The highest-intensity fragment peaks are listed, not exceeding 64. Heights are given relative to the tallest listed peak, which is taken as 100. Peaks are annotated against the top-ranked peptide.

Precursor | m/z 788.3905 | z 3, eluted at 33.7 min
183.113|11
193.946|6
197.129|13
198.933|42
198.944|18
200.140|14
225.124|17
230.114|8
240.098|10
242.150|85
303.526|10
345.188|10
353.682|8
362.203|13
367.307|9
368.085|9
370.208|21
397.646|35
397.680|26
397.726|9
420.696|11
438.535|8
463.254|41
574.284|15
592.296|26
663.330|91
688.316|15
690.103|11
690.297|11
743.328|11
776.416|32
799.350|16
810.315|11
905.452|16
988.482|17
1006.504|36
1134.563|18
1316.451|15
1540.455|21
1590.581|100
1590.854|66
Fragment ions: y(3) (362.203), y(4) (463.254), y(5) (592.296), y(6) (663.330), y(7) (776.416), y(8) (905.452), y(9) (1006.504), y(10) (1134.563), b(2) (242.150), b(3) (370.208), y(5)-H2O (574.284), b(2)-NH3 (225.124), int QT (230.114)
Match: IQQVDTDKETAQTQ(+0.98)LAETNTK (0.99)
Chemical formula: C97H163N27O41 | Share of listed intensity explained: 44%

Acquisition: Material from Schistosoma mansoni was analysed. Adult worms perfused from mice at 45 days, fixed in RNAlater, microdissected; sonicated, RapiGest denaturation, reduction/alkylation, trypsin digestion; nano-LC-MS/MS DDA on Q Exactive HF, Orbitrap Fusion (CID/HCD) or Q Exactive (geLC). The sample: material: esophageal fragment; time: adult, 45 days after mouse infection. The protease here was trypsin.